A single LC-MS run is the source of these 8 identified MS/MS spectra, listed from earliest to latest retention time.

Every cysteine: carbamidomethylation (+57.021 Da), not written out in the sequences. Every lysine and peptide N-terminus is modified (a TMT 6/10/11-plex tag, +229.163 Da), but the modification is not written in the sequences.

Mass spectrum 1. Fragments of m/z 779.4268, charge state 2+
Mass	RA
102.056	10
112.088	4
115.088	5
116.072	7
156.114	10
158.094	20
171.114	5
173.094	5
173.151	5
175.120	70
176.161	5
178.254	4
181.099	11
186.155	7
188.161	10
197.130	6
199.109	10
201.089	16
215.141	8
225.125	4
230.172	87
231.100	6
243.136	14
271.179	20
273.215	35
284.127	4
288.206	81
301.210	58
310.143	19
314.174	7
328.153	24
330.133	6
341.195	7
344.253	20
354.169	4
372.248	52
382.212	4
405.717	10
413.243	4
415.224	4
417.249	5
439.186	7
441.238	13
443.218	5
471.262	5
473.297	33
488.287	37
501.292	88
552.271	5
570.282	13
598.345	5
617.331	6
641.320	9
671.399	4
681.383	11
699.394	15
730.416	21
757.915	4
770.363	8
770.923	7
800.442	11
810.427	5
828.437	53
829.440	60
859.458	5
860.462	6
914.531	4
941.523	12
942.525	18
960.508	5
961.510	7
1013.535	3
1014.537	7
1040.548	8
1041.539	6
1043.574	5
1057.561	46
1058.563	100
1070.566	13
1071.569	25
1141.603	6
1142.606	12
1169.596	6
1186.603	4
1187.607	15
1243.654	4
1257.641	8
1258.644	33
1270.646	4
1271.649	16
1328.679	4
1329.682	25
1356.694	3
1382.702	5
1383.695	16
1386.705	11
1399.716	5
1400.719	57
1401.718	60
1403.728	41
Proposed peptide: AAEPTELEAELR [0.99]
From protein: Methionine--tRNA ligase (metG, B8FY31)
Peak labels: 102.06: E immonium, 112.09: R-NH3 immonium, 158.09: y_1-NH3, 171.11: internal PT-CO, 173.09: internal AE-CO, 175.12: y_1, 181.10: internal PT-H2O, 199.11: internal PT, 201.09: internal AE, 215.14: internal EL-CO, 225.13: internal EL-H2O, 230.17: cleaved tag, 231.10: internal TE, 243.14: internal EL, 271.18: y_2-NH3, 273.22: a_1, 288.21: y_2, 301.21: b_1, 310.14: internal EPT-H2O, 314.17: internal LEA, 328.15: internal EPT, 330.13: internal EAE, 344.25: a_2, 372.25: b_2, 417.25: y_3, 441.24: internal PTEL, 443.22: internal ELEA, 471.26: y_4-NH3, 473.30: a_3, 488.29: y_4, 501.29: b_3, 570.28: internal PTELE, 598.35: b_4, 617.33: y_5, 641.32: internal PTELEA, 671.40: a_5, 681.38: b_5-H2O, 699.39: b_5, 730.42: y_6, 800.44: a_6, 810.43: b_6-H2O, 828.44: b_6, 859.46: y_7, 941.52: b_7, 960.51: y_8, 1057.56: y_9, 1070.57: b_8, 1141.60: b_9, 1186.60: y_10, 1257.64: y_11, 1270.65: b_10

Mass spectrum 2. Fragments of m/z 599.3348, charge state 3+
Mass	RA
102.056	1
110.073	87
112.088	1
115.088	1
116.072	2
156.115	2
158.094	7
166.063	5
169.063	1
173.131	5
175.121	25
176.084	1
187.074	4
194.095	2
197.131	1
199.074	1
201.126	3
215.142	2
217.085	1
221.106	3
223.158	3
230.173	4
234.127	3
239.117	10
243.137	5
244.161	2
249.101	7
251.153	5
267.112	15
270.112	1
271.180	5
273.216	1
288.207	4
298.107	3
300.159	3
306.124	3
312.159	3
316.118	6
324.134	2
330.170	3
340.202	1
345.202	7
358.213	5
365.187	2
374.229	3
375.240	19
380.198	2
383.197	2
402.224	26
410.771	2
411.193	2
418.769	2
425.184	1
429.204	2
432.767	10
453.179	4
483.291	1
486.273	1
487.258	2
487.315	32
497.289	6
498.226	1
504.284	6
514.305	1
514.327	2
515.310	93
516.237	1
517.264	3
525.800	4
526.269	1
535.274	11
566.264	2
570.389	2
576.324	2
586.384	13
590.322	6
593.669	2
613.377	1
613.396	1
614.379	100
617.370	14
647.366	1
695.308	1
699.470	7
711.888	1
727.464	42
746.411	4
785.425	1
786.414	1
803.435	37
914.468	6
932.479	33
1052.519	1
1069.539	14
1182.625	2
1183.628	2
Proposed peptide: DGIVIHEGELESLR [0.99]
From protein: Translation initiation factor IF-2 (infB, Q24UI6)
Peak labels: 102.06: E immonium, 110.07: H immonium, 112.09: R-NH3 immonium, 158.09: y_1-NH3, 169.06: internal EG-H2O, 173.13: internal SL-CO, 175.12: y_1, 187.07: internal EG, 199.07: internal ES-H2O, 201.13: internal SL, 215.14: internal EL-CO, 217.09: internal ES, 223.16: internal IH-CO, 230.17: cleaved tag, 239.12: internal HE-CO, 243.14: internal EL, 249.10: internal HE-H2O, 251.15: internal IH, 267.11: internal HE, 271.18: y_2-NH3, 288.21: y_2, 298.11: internal EGE-H2O, 300.16: internal GEL, 306.12: internal HEG-H2O, 312.16: internal LES-H2O, 316.12: internal EGE, 324.13: internal HEG, 330.17: internal LES, 345.20: b_1, 358.21: y_3-NH3, 374.23: a_2, 375.24: y_3, 380.20: internal IHE, 402.22: b_2, 429.20: internal EGEL, 432.77: b_6++, 453.18: internal HEGE, 486.27: y_4-H2O, 487.26: y_4-NH3, 487.32: a_3, 497.29: b_7++, 504.28: y_4, 515.31: b_3, 525.80: b_8++, 526.27: y_9-H2O++, 535.27: y_9++, 586.38: a_4, 590.32: b_9++, 614.38: b_4, 617.37: y_5, 699.47: a_5, 727.46: b_5, 746.41: y_6, 785.43: y_7-H2O, 786.41: y_7-NH3, 803.44: y_7, 914.47: y_8-H2O, 932.48: y_8, 1052.52: y_9-NH3, 1069.54: y_9, 1182.63: y_10, 1183.63: y_10 isotope

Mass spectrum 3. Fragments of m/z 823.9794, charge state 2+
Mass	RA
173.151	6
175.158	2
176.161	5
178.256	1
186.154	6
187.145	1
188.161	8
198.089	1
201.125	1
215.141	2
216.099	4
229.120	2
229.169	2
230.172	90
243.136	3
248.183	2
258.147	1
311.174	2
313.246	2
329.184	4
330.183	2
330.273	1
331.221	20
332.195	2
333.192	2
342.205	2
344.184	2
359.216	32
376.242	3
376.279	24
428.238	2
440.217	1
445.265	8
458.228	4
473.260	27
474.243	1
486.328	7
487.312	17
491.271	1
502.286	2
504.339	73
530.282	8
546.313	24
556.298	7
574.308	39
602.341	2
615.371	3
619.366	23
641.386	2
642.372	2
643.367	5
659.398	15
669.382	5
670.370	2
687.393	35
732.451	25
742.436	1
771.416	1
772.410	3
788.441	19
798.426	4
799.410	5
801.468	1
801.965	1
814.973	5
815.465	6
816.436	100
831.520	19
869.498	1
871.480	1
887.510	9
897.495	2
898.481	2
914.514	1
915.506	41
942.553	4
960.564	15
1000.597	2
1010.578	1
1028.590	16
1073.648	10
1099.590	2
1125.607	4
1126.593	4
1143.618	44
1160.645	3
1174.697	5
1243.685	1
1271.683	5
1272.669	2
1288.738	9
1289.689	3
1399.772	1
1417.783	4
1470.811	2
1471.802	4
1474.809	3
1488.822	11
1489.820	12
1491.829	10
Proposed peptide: ENTLEVLDQK [0.99]
From protein: Glyceraldehyde-3-phosphate dehydrogenase (Dhaf_2756, B8FWG9)
Peak labels: 187.15: internal TL-CO, 198.09: internal NT-H2O, 201.13: internal EV-CO, 215.14: internal TL, 216.10: internal NT, 229.12: internal EV, 230.17: cleaved tag, 243.14: internal LE, 311.17: internal NTL-H2O, 329.18: internal NTL, 331.22: a_1, 342.21: internal LEV, 344.18: internal TLE, 359.22: b_1, 376.28: y_1, 445.27: a_2, 458.23: internal NTLE, 473.26: b_2, 486.33: y_2-H2O, 487.31: y_2-NH3, 504.34: y_2, 546.31: a_3, 556.30: b_3-H2O, 574.31: b_3, 602.34: y_3-NH3, 619.37: y_3, 659.40: a_4, 669.38: b_4-H2O, 670.37: b_4-NH3, 687.39: b_4, 732.45: y_4, 788.44: a_5, 798.43: b_5-H2O, 799.41: b_5-NH3, 814.97: parent-H2O++, 815.47: parent-NH3++, 816.44: b_5, 831.52: y_5, 887.51: a_6, 897.50: b_6-H2O, 898.48: b_6-NH3, 915.51: b_6, 942.55: y_6-H2O, 960.56: y_6, 1000.60: a_7, 1010.58: b_7-H2O, 1028.59: b_7, 1073.65: y_7, 1125.61: b_8-H2O, 1126.59: b_8-NH3, 1143.62: b_8, 1174.70: y_8, 1243.69: a_9, 1271.68: b_9, 1288.74: y_9

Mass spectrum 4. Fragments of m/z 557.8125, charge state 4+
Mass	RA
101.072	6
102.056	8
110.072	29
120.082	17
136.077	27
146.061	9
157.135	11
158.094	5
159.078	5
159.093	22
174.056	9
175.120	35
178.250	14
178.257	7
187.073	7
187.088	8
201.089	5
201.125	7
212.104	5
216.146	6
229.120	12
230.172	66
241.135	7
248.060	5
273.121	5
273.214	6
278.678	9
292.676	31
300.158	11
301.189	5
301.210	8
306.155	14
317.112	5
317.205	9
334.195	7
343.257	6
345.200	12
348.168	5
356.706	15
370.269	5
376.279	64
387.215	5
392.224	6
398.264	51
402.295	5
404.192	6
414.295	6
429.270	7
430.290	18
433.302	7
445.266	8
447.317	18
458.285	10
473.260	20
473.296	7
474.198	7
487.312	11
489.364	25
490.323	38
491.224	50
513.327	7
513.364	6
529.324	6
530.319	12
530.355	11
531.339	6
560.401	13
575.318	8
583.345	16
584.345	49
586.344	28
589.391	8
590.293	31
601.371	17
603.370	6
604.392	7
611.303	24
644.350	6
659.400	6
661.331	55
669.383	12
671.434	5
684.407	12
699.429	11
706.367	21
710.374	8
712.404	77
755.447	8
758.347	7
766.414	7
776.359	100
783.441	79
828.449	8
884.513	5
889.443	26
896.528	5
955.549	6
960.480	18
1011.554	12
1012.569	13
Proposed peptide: DGAILANAGHFDVEVNK [0.99]
From protein: Adenosylhomocysteinase (ahcY, B8G010)
Peak labels: 102.06: E immonium, 110.07: H immonium, 120.08: F immonium, 230.17: cleaved tag, 317.21: a_1, 345.20: b_1, 376.28: y_1, 445.27: a_3, 473.26: b_3, 473.30: y_2-NH3, 490.32: y_2, 575.32: b_10++, 586.34: b_4, 589.39: y_3, 671.43: a_5, 699.43: b_5, 706.37: b_12++, 884.51: b_7, 955.55: b_8, 1012.57: b_9

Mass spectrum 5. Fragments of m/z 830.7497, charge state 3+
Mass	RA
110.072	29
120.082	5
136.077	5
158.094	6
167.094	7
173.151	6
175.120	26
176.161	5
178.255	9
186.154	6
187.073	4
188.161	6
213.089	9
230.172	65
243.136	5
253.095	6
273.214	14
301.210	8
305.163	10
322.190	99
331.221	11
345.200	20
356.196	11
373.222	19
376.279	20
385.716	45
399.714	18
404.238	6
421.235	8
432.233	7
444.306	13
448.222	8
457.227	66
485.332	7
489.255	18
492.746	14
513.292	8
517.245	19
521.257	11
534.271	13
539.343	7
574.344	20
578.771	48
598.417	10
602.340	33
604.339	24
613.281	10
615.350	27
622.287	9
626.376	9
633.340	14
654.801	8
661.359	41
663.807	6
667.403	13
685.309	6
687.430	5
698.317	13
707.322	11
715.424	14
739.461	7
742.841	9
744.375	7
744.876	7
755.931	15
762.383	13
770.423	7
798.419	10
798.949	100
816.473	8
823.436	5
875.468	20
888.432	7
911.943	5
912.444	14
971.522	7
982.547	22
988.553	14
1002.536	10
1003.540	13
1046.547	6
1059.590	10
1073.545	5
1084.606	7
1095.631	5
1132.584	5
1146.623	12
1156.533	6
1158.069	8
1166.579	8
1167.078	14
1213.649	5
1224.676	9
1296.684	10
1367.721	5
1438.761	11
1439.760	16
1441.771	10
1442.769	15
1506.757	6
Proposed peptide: TICGHDAGDSTSALLEVPDFR [0.99]
From protein: Glutamyl-tRNA(Gln) amidotransferase subunit A (gatA, B8FXM3)
Peak labels: 110.07: H immonium, 120.08: F immonium, 158.09: y_1-NH3, 175.12: y_1, 187.07: internal DA, 213.09: internal PD, 230.17: cleaved tag, 243.14: internal LE, 253.10: internal HD, 305.16: y_2-NH3, 322.19: y_2, 331.22: b_1, 399.71: b_5++, 444.31: b_2, 448.22: b_6-H2O++, 457.23: b_6++, 492.75: b_7++, 517.25: y_4-NH3, 521.26: b_8++, 534.27: y_4, 578.77: b_9++, 604.34: b_3, 613.28: b_10-H2O++, 622.29: b_10++, 633.34: y_5, 661.36: b_4, 663.81: b_11-H2O++, 707.32: b_12-H2O++, 742.84: b_13-H2O++, 744.38: y_6-H2O, 744.88: y_14-H2O++, 762.38: y_6, 770.42: a_5, 798.42: b_5, 875.47: y_7, 971.52: y_8-NH3, 988.55: y_8, 1059.59: y_9, 1146.62: y_10, 1156.53: b_9, 1506.76: y_14
Likely also present: AM[Oxidation]EILQDLEPTR, 2+, precursor 830.95. Ions: 373.22: y_3, 615.35: y_5, 1046.55: b_7, 1084.61: y_9, 1213.65: y_10

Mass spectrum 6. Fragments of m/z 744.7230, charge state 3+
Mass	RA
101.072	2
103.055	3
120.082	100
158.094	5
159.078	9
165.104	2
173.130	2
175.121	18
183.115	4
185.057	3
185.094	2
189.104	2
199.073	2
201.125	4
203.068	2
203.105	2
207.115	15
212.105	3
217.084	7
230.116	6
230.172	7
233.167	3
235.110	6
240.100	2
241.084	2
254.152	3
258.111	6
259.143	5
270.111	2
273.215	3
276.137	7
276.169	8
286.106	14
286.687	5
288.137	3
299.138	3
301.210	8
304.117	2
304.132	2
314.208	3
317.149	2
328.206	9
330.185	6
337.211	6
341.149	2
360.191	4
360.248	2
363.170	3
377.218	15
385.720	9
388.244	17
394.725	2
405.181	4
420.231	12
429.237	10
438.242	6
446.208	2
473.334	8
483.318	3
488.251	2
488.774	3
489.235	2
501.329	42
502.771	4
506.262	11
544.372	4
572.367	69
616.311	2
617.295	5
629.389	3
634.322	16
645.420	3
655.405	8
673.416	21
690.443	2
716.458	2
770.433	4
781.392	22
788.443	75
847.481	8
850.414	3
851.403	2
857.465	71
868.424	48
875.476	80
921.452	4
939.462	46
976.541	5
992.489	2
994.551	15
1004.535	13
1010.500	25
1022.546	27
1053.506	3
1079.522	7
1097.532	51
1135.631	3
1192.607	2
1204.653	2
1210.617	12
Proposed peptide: ASLATDSFLSAASFQETTR [0.99]
From protein: DNA-directed RNA polymerase subunit beta' (rpoC, Q250N9)
Peak labels: 101.07: Q immonium, 120.08: F immonium, 158.09: y_1-NH3, 159.08: internal SA, 173.13: internal SL-CO, 175.12: y_1, 183.12: internal SL-H2O, 185.06: internal DS-H2O, 185.09: internal TT-H2O, 199.07: internal TD-H2O, 201.13: internal SL, 203.07: internal DS, 203.11: internal TT, 207.12: internal SF-CO, 212.11: internal SAA-H2O, 217.08: internal TD, 230.12: internal SAA, 230.17: cleaved tag, 235.11: internal SF, 240.10: internal QE-H2O, 258.11: internal QE, 259.14: y_2-NH3, 273.22: a_1, 276.14: internal FQ, 276.17: y_2, 286.11: internal TDS-H2O, 301.21: b_1, 304.12: internal TDS, 317.15: internal SAAS, 360.19: y_3-NH3, 360.25: a_2, 363.17: internal SFQ, 377.22: y_3, 388.24: b_2, 405.18: internal FQE, 473.33: a_3, 483.32: b_3-H2O, 488.25: y_4-H2O, 489.24: y_4-NH3, 501.33: b_3, 506.26: y_4, 544.37: a_4, 572.37: b_4, 616.31: y_5-H2O, 617.30: y_5-NH3, 634.32: y_5, 645.42: a_5, 655.41: b_5-H2O, 673.42: b_5, 770.43: b_6-H2O, 781.39: y_6, 788.44: b_6, 847.48: a_7, 850.41: y_7-H2O, 851.40: y_7-NH3, 857.47: b_7-H2O, 868.42: y_7, 875.48: b_7, 921.45: y_8-H2O, 939.46: y_8, 992.49: y_9-H2O, 994.55: a_8, 1004.54: b_8-H2O, 1010.50: y_9, 1022.55: b_8, 1079.52: y_10-H2O, 1097.53: y_10, 1135.63: b_9, 1192.61: y_11-H2O, 1204.65: b_10-H2O, 1210.62: y_11

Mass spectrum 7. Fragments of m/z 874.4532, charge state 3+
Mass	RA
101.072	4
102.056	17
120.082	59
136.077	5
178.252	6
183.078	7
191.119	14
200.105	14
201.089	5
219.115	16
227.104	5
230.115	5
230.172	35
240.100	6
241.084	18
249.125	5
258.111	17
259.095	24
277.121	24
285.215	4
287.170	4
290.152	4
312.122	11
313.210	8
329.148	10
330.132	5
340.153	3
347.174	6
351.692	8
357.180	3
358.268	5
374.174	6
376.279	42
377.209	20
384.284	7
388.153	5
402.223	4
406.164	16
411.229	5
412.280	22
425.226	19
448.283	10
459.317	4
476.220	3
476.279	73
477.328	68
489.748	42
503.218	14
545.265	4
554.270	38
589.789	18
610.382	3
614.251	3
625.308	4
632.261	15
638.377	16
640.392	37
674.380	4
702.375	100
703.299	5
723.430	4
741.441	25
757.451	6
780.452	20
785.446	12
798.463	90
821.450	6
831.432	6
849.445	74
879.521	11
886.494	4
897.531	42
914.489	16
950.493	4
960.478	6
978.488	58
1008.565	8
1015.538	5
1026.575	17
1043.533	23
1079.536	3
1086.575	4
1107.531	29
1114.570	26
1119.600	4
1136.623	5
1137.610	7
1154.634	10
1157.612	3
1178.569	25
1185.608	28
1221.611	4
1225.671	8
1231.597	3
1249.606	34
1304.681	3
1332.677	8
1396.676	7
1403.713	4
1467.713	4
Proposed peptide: M[Oxidation]VPEFEEAAFAQEVGTYTK [0.99]
From protein: peptidylprolyl isomerase (Dhaf_0132, B8FZB8)
Peak labels: 101.07: Q immonium, 102.06: E immonium, 120.08: F immonium, 136.08: Y immonium, 183.08: internal EA-H2O, 191.12: internal AF-CO, 200.11: internal AQ, 201.09: internal EA, 219.12: internal AF, 227.10: internal PE, 230.12: internal QE-CO, 230.17: cleaved tag, 240.10: internal QE-H2O, 241.08: internal EE-H2O, 249.13: internal EF-CO, 258.11: internal QE, 259.10: internal EE, 277.12: internal EF, 290.15: internal AAF, 312.12: internal EEA-H2O, 329.15: internal AQE, 330.13: internal EEA, 347.17: internal FAQ, 357.18: internal QEV, 358.27: y_1-H2O, 374.17: internal PEF, 376.28: y_1, 377.21: b_1, 388.15: internal EFE-H2O, 406.16: internal EFE, 412.28: b_2-CH4SO, 448.28: a_2, 459.32: y_2-H2O, 476.22: internal FAQE, 476.28: b_2, 477.33: y_2, 503.22: internal PEFE, 632.26: internal PEFEE, 638.38: b_4-CH4SO, 640.39: y_3, 674.38: a_4, 702.38: b_4, 703.30: internal PEFEEA, 723.43: y_4-H2O, 741.44: y_4, 780.45: y_5-H2O, 785.45: b_5-CH4SO, 798.46: y_5, 821.45: a_5, 831.43: b_5-H2O, 849.45: b_5, 879.52: y_6-H2O, 897.53: y_6, 914.49: b_6-CH4SO, 950.49: a_6, 978.49: b_6, 1008.57: y_7-H2O, 1026.58: y_7, 1043.53: b_7-CH4SO, 1079.54: a_7, 1107.53: b_7, 1114.57: y_18-NH3++, 1136.62: y_8-H2O, 1137.61: y_8-NH3, 1154.63: y_8, 1178.57: b_8, 1185.61: b_9-CH4SO, 1221.61: a_9, 1225.67: y_9, 1231.60: b_9-H2O, 1249.61: b_9, 1332.68: b_10-CH4SO, 1396.68: b_10, 1403.71: b_11-CH4SO, 1467.71: b_11

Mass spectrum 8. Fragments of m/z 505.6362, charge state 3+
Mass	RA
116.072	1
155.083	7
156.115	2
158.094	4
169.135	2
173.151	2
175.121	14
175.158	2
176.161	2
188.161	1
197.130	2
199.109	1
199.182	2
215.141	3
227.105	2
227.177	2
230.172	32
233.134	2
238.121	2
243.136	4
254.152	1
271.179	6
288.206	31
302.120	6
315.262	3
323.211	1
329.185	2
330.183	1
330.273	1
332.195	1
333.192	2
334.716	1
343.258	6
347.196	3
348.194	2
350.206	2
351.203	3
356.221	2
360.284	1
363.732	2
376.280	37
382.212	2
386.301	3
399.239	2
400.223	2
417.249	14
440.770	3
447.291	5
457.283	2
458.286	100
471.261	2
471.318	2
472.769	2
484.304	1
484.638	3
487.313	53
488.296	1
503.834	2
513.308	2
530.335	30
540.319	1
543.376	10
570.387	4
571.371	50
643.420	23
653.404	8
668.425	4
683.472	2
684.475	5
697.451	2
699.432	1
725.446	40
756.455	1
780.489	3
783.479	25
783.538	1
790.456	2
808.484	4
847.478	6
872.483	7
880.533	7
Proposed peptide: LDIPGM[Oxidation]ILEIR [0.99]
From protein: 4Fe-4S ferredoxin-type domain-containing protein (Dhaf_3083, B8G045)
Peak labels: 155.08: internal PG, 158.09: y_1-NH3, 175.12: y_1, 199.18: internal IL-CO, 215.14: internal LE-CO, 227.18: internal IL, 230.17: cleaved tag, 243.14: internal LE, 271.18: y_2-NH3, 288.21: y_2, 302.12: internal PGM[Oxidation], 315.26: a_1, 343.26: b_1, 356.22: internal ILE, 399.24: y_3-H2O, 400.22: y_3-NH3, 417.25: y_3, 440.77: y_8-CH4SO++, 458.29: b_2, 472.77: y_8++, 484.30: parent-CH4SO+++, 513.31: y_4-NH3, 530.34: y_4, 543.38: a_3, 571.37: b_3, 643.42: y_5, 668.43: b_4, 697.45: a_5, 725.45: b_5, 783.48: y_7-CH4SO, 790.46: y_6, 808.48: b_6-CH4SO, 847.48: y_7, 872.48: b_6, 880.53: y_8-CH4SO

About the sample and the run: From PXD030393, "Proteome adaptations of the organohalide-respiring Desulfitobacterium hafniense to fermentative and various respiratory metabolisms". Organism(s): Desulfitobacterium hafniense DCB-2. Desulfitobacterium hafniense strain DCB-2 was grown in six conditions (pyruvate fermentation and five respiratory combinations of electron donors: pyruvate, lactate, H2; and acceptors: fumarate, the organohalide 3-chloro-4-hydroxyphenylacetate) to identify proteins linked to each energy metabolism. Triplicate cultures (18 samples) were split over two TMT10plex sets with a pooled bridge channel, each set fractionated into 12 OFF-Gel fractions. The sample: strain: DCB-2; material: cells; extract: OFF-Gel peptide fraction; fraction: 01. The protein sample was treated with trypsin for digestion. How were the spectra acquired? On Orbitrap Fusion Lumos, using HCD.